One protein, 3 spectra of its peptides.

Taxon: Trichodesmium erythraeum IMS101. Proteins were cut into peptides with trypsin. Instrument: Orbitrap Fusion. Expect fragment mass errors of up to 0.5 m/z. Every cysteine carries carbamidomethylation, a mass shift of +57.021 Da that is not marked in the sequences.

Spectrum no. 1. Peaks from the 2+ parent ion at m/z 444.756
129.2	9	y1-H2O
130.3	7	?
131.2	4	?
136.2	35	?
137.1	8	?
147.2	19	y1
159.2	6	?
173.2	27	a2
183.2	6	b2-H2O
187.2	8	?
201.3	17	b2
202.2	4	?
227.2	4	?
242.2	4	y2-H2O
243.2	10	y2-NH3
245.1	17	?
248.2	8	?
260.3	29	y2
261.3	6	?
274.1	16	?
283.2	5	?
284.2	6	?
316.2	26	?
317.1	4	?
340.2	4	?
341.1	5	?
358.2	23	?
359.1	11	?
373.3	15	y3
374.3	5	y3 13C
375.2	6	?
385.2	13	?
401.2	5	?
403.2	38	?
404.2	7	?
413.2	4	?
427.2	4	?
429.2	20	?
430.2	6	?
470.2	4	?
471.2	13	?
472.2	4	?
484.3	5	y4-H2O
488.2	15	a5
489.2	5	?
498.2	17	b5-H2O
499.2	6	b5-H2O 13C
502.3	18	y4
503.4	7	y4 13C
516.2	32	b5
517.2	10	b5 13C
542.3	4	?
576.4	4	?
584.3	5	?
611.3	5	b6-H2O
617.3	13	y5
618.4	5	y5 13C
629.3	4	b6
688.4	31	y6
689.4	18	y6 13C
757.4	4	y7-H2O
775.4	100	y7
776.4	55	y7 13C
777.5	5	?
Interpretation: ISADELLK - 99%

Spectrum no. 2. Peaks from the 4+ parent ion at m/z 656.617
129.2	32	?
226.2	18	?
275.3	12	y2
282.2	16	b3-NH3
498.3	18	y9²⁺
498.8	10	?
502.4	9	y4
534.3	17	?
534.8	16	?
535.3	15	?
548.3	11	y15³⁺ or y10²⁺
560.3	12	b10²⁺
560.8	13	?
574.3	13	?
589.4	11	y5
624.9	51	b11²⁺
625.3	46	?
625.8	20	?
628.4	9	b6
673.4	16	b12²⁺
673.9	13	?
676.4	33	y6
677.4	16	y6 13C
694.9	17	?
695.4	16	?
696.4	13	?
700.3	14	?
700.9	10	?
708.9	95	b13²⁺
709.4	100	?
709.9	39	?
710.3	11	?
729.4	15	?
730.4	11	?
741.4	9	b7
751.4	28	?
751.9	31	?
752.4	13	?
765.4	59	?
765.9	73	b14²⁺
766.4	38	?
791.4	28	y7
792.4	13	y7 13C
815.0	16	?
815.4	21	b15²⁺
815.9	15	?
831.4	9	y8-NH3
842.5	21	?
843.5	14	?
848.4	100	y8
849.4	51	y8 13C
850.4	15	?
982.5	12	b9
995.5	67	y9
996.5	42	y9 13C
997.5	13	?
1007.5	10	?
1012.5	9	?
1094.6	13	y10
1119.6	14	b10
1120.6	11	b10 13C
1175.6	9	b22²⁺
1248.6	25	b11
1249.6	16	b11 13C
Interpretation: KLGISEIQLHEPALVFGDSSNLKK - 99%

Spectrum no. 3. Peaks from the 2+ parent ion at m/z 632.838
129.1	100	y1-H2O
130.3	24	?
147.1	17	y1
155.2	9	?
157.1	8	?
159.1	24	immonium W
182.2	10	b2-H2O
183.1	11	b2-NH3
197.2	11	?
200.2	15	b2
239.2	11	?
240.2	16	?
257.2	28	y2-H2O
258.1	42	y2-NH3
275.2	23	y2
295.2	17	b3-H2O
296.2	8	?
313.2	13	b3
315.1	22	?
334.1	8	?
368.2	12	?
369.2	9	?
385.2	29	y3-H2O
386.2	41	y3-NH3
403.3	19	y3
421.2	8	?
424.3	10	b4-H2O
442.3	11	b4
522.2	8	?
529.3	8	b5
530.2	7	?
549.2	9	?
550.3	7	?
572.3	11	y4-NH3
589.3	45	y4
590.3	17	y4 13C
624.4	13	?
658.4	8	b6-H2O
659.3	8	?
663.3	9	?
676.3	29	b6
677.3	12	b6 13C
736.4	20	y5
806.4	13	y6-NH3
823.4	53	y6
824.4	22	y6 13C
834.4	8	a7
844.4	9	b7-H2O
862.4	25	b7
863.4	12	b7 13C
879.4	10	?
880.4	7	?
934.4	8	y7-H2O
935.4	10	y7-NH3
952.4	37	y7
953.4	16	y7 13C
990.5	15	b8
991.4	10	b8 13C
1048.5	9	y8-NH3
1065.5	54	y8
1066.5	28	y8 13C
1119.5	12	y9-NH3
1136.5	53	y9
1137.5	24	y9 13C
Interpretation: KALESFWQQK - 99%

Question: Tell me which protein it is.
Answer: 5-methyltetrahydropteroyltriglutamate--homocysteine methyltransferase (metE, Q117R7).

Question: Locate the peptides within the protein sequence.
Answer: KALESFWQQK (21-30), ISADELLK (31-38), KLGISEIQLHEPALVFGDSSNLKK (192-215).

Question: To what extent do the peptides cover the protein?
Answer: Residues covered: 42; residues in the protein: 744; coverage: 6%.